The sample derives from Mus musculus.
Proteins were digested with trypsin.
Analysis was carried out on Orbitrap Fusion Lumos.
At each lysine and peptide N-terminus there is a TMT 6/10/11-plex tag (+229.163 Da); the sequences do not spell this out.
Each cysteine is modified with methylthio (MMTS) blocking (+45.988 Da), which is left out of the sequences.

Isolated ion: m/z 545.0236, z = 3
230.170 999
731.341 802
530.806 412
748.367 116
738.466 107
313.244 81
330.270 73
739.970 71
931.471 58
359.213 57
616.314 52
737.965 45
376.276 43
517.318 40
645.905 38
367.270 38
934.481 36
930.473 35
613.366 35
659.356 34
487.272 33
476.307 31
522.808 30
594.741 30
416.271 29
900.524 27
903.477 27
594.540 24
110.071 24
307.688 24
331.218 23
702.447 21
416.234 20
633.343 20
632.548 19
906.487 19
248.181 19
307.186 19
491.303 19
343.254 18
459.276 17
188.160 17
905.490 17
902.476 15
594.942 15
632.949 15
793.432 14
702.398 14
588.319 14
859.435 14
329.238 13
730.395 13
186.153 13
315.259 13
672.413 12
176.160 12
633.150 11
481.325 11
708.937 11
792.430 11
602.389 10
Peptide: ISLELDKK, good, 90%
Formula: C66[13C]12H136N13[15N]3O20 | Backbone bonds with an ion: 5 of 7 | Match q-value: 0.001 | Order not shown by the fragments: L3-E4, L5-D6
Ion assignments:
230.170,cleaved tag
315.259,a_1+
343.254,b_1+
367.270,y_2++
376.276,y_1+
416.271,y_3-NH3++
481.325,y_4++
602.389,y_6++
645.905,y_7++
672.413,b_4+
900.524,b_6+